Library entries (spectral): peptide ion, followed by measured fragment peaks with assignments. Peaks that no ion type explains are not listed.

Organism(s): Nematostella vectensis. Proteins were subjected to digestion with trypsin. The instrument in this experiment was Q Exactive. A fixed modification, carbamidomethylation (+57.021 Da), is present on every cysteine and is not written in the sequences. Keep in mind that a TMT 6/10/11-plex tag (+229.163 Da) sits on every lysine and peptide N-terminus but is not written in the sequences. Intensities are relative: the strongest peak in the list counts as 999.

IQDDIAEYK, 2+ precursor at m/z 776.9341
101.0709/58 (immonium Q);
102.0550/42 (immonium E);
136.0752/131 (immonium Y);
230.1693/999 (tag ion);
315.2579/217 (a1);
343.2526/282 (b1);
376.2744/279 (y1);
471.3108/105 (b2);
539.3374/285 (y2);
586.3374/283 (b3);
668.3777/103 (y3);
701.3639/429 (b4);
739.4158/230 (y4);
814.4493/117 (b5);
852.4996/215 (y5);
885.4843/130 (b6);
967.5250/169 (y6);
986.5279/32 (a7);
1014.5280/202 (b7);
1082.5530/96 (y7);
1149.5986/28 (a8);
1177.5856/88 (b8);
1192.5951/34 (y8-H2O);
1193.5840/71 (y8-NH3);
1210.6130/128 (y8)
Reliability: 0.99